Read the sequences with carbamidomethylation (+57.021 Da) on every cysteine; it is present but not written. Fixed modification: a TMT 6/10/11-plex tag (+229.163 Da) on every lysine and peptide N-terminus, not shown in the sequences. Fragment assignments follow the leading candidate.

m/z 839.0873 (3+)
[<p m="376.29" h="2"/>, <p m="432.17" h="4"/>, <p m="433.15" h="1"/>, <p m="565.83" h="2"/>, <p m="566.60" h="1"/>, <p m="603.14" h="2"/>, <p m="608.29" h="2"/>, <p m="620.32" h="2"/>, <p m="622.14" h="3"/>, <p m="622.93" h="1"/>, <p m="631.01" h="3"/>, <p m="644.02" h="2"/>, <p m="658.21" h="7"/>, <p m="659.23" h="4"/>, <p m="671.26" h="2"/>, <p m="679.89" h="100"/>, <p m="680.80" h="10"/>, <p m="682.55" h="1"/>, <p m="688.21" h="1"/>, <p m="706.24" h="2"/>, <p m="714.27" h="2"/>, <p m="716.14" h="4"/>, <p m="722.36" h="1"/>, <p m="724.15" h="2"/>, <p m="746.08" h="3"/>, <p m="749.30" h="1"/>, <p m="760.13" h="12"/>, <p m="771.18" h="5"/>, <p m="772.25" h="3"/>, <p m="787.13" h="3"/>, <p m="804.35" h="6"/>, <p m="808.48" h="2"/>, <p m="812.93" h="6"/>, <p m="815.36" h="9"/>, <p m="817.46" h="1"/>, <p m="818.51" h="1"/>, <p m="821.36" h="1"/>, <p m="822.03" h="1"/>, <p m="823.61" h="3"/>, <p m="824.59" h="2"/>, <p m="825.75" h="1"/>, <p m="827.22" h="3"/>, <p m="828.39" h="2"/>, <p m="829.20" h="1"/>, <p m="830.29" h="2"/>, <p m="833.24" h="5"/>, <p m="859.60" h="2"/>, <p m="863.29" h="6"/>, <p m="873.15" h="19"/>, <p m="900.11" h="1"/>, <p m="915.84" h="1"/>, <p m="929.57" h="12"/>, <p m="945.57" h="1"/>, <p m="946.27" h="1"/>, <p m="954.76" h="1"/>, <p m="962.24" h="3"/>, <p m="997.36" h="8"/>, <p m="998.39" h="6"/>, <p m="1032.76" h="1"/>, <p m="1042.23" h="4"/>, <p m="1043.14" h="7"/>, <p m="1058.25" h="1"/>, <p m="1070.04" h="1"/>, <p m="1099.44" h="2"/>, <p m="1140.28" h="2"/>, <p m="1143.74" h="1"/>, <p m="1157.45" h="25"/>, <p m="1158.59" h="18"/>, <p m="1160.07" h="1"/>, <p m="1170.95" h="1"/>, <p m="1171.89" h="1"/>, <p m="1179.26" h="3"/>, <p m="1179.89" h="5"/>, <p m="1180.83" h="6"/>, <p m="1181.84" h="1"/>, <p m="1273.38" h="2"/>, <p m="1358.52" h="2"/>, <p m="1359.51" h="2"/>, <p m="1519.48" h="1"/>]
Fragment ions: b9++ at 679.89, y10 at 1157.45, b12++ at 873.15, y10 M+1 at 1158.59, b13++ at 929.57, b10++ at 760.13, y9 at 997.36, y6 at 658.21, b5 at 804.35, y9 M+1 at 998.39, y4 at 432.17, y6 M+1 at 659.23, b8++ at 622.14, b7++ at 565.83, b9 at 1358.52, b9 M+1 at 1359.51, y4 M+1 at 433.15
Candidates, best first: {"FSRPSYYLDCPELPELGSR": "near certain"}
Modifications: only the fixed ones; Molecular formula: C110[13C]4H172N27[15N]O34S; Precursor mass error: -0.6 ppm; Intensity explained: 60%; Cleavages seen: 8 of 18; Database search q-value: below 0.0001; Protein match: Protocadherin Fat 4 (Fat4, Q2PZL6); Residues the ladder does not order: F1-S5, P11-E12, P14-E15, L16-R19

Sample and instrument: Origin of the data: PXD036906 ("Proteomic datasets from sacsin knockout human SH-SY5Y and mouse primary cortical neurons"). Source organism: Mus musculus. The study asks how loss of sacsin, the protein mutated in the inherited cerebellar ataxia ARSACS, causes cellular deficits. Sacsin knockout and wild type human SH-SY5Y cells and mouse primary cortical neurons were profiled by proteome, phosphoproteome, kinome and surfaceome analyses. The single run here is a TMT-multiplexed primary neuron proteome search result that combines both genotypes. For digestion, trypsin was used. Fragmented using CID. Fragments were measured at unit resolution, so match them within 0.5 m/z.